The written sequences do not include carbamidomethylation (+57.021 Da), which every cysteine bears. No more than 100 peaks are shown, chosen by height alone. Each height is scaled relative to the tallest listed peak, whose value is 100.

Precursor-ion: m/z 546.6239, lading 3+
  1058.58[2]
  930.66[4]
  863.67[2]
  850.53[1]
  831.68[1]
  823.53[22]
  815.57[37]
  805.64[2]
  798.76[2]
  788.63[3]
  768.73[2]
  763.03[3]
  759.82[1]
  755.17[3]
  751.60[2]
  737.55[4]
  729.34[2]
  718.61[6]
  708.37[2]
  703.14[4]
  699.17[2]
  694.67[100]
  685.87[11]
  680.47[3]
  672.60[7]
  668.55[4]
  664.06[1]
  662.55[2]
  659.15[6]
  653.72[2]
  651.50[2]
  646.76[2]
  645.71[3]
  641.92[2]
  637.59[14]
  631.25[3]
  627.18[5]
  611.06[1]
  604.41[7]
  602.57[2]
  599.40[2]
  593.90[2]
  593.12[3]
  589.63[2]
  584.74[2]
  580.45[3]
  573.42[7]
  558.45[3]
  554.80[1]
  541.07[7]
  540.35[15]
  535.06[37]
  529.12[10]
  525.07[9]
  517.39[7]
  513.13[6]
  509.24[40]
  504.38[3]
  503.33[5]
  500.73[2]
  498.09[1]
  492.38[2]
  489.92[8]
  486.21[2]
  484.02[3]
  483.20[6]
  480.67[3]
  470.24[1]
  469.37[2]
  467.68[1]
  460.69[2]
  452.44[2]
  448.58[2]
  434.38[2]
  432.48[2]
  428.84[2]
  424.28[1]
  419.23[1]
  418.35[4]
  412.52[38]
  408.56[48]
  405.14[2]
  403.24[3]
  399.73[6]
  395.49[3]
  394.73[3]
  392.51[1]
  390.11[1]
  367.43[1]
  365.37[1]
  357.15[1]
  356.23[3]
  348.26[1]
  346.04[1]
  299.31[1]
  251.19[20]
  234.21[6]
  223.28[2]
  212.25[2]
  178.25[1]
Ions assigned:
  234.21 y_2 +SK
  418.35 y_4 +LA
  517.39 y_5 +V
  604.41 y_6 +S
  718.61 y_7 +N
  815.57 y_8 +P
  408.56 y_8++
  930.66 y_9 +D
  637.59 y_12++ +SKQ
  694.67 y_13++ +N
  763.03 y_14++ +H
  509.24 y_14+++
  251.19 b_2 +LH
  580.45 b_5 +NSK
  708.37 b_6 +Q
  823.53 b_7 +D
  412.52 b_7++
  419.23 y_4 isotope
Proposed sequence: LHNSKQDPNSVLASK - very strong, 99%
Modifications: none
Monoisotopic mass: 1636.8533 Da
Backbone bonds with an ion: 11 of 14
Neutral mass: 1636.850 Da
Residues the ladder does not order: S4-K5, L12-A13, S14-K15

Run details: Source organism: Arabidopsis thaliana. Recorded for this sample: material: cell suspension culture; strain: PSB-D. Protease: trypsin. Which instrument? LTQ Orbitrap Velos. Expect fragment mass errors of up to 0.5 m/z.